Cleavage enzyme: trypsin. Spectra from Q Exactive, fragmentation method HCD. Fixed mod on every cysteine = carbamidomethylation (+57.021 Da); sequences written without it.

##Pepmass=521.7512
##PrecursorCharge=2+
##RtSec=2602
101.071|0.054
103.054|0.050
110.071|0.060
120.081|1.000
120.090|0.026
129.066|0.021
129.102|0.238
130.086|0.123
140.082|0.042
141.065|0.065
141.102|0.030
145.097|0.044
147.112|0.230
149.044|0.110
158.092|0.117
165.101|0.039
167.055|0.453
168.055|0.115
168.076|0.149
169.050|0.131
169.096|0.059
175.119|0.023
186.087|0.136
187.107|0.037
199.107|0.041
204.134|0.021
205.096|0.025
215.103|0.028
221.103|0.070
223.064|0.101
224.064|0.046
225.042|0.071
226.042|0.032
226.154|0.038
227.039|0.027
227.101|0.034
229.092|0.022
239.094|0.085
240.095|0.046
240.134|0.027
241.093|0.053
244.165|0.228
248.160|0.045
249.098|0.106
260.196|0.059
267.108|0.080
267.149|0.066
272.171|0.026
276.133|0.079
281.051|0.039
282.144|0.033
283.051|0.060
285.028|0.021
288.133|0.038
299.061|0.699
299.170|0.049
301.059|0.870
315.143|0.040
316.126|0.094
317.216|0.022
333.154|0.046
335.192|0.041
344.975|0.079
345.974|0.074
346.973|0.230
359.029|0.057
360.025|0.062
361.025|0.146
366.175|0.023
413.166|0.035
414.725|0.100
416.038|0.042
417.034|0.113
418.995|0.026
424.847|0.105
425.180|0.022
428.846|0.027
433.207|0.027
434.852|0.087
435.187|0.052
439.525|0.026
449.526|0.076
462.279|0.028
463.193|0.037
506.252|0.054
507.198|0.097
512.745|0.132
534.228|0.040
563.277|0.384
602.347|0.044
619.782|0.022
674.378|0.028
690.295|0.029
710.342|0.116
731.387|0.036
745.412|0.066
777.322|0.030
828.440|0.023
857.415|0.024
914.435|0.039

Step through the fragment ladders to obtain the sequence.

Precursor record: m/z 521.7512 | charge 2+ | neutral mass 1041.488 Da.

Reading from the C-terminal end, the y series starts at water plus a proton (19.018):
y1 147.112: +128.094 = K
y2 248.160: +101.048 = T
y3 335.192: +87.032 = S
y5 506.252: +171.060 = a gap that could be G + N
y6 563.277: +57.025 = G
y7 710.342: +147.065 = F
y8 857.415: +147.073 = F
y9 914.435: +57.020 = G
Step from the last y ion to MH+: 128.06 = Q

b series, read from the N-terminus, starting from a proton (1.007):
b2 186.087: +185.080 = a gap that could be A + N, or G + Q
b3 333.154: +147.067 = F

From these steps alone: QGFFG[171.060 Da]STK.

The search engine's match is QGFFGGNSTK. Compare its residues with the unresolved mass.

- GN: calculated 171.064, observed 171.060
Peptide mass: 1041.488 Da (calculated).

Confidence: almost certain, 99%
What each peak is:
- a1, 101.071
- immonium F, 120.081
- y1-H2O, 129.102
- y1-NH3, 130.086
- y1, 147.112
- a2, 158.092
- b2-H2O, 168.076
- b2, 186.087
- int GGN, 229.092
- y2, 248.160
- y6++, 282.144
- b3-H2O, 315.143
- b3-NH3, 316.126
- b3, 333.154
- y3, 335.192
- b4-NH3, 463.193
- y5, 506.252
- p-H2O++, 512.745
- y6, 563.277
- b7-H2O, 690.295
- y7, 710.342
- y8, 857.415
- y9, 914.435